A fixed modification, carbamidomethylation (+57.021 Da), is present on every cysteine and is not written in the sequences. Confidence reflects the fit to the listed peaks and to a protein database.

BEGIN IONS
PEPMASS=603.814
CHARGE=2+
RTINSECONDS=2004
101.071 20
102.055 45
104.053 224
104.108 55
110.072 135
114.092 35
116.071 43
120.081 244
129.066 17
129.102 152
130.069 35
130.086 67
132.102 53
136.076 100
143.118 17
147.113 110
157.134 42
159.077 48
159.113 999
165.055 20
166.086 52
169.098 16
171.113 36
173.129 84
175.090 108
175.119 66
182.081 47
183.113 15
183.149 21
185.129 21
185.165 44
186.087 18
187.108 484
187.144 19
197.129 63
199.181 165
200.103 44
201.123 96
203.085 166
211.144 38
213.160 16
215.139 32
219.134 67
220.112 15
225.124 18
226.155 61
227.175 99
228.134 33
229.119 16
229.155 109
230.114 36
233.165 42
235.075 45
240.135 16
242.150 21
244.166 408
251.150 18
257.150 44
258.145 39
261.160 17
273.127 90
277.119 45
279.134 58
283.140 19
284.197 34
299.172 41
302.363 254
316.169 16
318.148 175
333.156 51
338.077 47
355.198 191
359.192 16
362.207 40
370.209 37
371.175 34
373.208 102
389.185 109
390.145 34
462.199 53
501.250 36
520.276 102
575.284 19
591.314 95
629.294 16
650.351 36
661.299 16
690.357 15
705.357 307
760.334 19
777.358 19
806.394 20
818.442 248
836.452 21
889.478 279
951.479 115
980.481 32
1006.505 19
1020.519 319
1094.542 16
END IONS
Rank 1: SVMAINAFEPK
Est. probability: 99%
Formula: C54H87N13O16S | Theoretical neutral mass: 1205.6114 Da | Matched intensity: 64% | Cleavages seen: 9 of 10 | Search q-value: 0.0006 | Protein's organism: Legionella pneumophila | Precursor neutral mass: 1205.613 Da
Peak identities:
147.113  y(1)
244.166  y(2)
373.208  y(3)
520.276  y(4)
591.314  y(5)
705.357  y(6)
818.442  y(7)
889.478  y(8)
1020.519  y(9)
187.108  b(2)
318.148  b(3)
389.185  b(4)
129.102  y(1)-H2O
130.086  y(1)-NH3
226.155  y(2)-H2O
355.198  y(3)-H2O
169.098  b(2)-H2O
371.175  b(4)-H2O
159.113  a(2)
157.134  int AI-CO
175.090  int MA-CO
185.129  int AI
186.087  int NA
203.085  int MA
228.134  int IN
277.119  int FE
299.172  int AIN
316.169  int MAI
333.156  int NAF
370.209  int AINA
462.199  int NAFE
102.055  imm. E
104.053  imm. M
120.081  imm. F

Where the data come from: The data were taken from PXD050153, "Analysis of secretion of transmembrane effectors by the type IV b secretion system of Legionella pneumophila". Sample species: Legionella pneumophila. The peptides come from proteins digested with trypsin. Instrument: Q Exactive; fragmentation: HCD.